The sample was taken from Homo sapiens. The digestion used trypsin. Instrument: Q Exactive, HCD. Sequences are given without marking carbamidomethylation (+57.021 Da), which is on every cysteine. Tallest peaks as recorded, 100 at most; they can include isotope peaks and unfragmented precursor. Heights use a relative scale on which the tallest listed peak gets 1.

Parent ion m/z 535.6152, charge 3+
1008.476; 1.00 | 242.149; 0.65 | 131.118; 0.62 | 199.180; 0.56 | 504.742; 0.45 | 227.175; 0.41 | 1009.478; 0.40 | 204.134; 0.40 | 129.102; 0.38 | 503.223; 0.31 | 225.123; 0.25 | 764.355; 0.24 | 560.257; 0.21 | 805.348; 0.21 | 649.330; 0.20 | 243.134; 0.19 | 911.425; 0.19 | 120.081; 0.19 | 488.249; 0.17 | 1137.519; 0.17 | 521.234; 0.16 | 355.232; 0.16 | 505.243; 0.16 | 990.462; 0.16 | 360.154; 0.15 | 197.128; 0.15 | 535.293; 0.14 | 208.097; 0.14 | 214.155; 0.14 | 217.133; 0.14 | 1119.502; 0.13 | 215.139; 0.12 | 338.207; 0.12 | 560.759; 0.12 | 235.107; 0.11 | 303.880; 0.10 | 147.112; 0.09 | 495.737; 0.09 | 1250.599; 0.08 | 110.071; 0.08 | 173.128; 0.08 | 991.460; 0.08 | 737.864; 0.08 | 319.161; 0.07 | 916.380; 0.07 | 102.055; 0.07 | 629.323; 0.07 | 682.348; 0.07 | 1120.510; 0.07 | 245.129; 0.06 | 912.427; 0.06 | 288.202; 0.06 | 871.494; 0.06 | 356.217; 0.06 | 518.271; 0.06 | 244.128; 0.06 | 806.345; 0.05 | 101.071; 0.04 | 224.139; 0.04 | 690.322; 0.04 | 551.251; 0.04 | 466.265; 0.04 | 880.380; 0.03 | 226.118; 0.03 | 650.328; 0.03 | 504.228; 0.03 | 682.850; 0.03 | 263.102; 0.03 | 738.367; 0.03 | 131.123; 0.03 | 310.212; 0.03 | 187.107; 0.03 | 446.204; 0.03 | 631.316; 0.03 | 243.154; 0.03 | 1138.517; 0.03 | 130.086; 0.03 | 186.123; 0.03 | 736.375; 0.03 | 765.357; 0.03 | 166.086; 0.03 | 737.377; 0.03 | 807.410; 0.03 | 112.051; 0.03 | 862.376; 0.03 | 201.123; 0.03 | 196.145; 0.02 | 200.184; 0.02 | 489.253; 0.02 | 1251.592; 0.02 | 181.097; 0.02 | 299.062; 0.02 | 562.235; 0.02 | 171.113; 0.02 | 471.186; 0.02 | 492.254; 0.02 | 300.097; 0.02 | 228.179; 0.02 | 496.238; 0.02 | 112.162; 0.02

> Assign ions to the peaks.
147.11: y1 | 204.13: y2 | 319.16: y3 | 521.23: y4 | 649.33: y5 | 764.36: y6 | 911.43: y7 | 1008.48: y8 | 504.74: y8 2+ | 1137.52: y9 | 1250.60: y10 | 682.35: y11 2+ | 242.15: b2 | 355.23: b3 | 129.10: y1-H2O | 130.09: y1-NH3 | 186.12: y2-H2O | 187.11: y2-NH3 | 503.22: y4-H2O | 631.32: y5-H2O | 990.46: y8-H2O | 495.74: y8-H2O 2+ | 1119.50: y9-H2O | 560.26: y9-H2O 2+ | 737.86: y12-NH3 2+ | 224.14: b2-H2O | 225.12: b2-NH3 | 338.21: b3-NH3 | 214.16: a2 | 199.18: internal LL-CO | 215.14: internal LE-CO | 217.13: internal PF-CO | 227.18: internal LL | 235.11: internal FD-CO | 243.13: internal LE | 244.13: internal DK | 245.13: internal PF | 263.10: internal FD | 356.22: internal LLE | 360.15: internal PFD | 446.20: internal DKW(+15.99) | 488.25: internal PFDK | 690.32: internal PFDKW(+15.99) | 805.35: internal PFDKW(+15.99)D | 101.07: Q immonium | 102.06: E immonium | 120.08: F immonium | 200.18: internal LL-CO iso1 | 228.18: internal LL iso1 | 243.15: b2 iso1 | 489.25: internal PFDK iso1 | 496.24: y8-H2O 2+ iso1 | 504.23: y4-H2O iso1 | 505.24: y8 2+ iso1 | 560.76: y9-H2O 2+ iso1 | 650.33: y5 iso1 | 682.85: y11 2+ iso1 | 738.37: y12-NH3 2+ iso1 | 765.36: y6 iso1 | 806.35: internal PFDKW(+15.99)D iso1 | 912.43: y7 iso1 | 991.46: y8-H2O iso1 | 1009.48: y8 iso1 | 1120.51: y9-H2O iso1 | 1138.52: y9 iso1 | 1251.59: y10 iso1

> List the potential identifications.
{"LQLLEPFDKW(+15.99)DGK": 0.90}

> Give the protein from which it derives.
Aconitate hydratase, mitochondrial (ACO2, Q99798), residues 565 to 577.

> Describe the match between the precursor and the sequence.
Theoretical m/z 535.6155; mass error -0.5 ppm.

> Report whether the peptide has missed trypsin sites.
The count is 1, after K9.

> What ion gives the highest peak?
It is y8 at m/z 1008.476: the last 8 residues (PFDKWDGK), charge 1+.